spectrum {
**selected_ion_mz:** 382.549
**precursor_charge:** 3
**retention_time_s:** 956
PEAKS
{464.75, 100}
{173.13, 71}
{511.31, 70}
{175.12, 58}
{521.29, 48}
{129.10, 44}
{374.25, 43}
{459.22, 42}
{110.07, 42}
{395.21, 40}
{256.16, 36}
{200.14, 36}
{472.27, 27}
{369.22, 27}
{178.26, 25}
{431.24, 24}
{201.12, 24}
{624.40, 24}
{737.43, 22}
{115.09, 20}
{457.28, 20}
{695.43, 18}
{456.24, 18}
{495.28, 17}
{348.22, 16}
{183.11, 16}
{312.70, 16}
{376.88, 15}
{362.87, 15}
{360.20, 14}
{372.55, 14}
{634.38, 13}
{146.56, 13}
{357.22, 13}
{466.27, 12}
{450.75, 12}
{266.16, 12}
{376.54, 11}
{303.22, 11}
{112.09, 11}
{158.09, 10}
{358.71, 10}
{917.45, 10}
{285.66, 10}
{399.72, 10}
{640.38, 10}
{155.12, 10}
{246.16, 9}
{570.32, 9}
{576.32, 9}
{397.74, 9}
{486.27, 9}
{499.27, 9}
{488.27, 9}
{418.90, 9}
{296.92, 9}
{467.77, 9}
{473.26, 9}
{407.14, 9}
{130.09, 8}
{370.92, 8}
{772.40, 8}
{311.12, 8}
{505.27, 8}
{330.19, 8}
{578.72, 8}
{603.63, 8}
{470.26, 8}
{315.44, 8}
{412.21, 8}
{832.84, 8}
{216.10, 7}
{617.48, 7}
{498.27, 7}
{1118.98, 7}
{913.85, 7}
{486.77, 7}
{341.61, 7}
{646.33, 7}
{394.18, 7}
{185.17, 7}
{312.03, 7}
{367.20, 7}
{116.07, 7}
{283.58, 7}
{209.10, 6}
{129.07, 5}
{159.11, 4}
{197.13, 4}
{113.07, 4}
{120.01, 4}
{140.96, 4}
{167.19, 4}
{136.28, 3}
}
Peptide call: SLRMARANAR
Confidence in the match: 0.99
Calculated monoisotopic mass: 1144.6247 Da; Intensity explained: 34%; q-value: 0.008; Order not shown by the fragments: S1-L2, A5-R6
Ions assigned:
y_8-NH3^2+	464.75
a_2	173.13
y_1	175.12
y_9-NH3^2+	521.29
y_7^2+	395.21
y_4	431.24
b_2	201.12
b_2-H2O	183.11
precursor-NH3^3+	376.88
y_3	360.20
b_3	357.22
b_8^2+	450.75
precursor-H2O^3+	376.54
imm. R-NH3	112.09
y_1-NH3	158.09
y_5-NH3^2+	285.66
y_2	246.16
y_5-NH3	570.32
b_4	488.27
y_8^2+	473.26
y_7-NH3	772.40

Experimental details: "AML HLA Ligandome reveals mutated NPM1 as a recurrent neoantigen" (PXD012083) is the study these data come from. Sample origin: Homo sapiens. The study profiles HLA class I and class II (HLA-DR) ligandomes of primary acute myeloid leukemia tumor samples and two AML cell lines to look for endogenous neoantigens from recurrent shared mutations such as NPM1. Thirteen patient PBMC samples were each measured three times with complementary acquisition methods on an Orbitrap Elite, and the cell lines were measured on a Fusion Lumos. The peptides were not produced by a protease digestion step. Peptide fragmentation: HCD.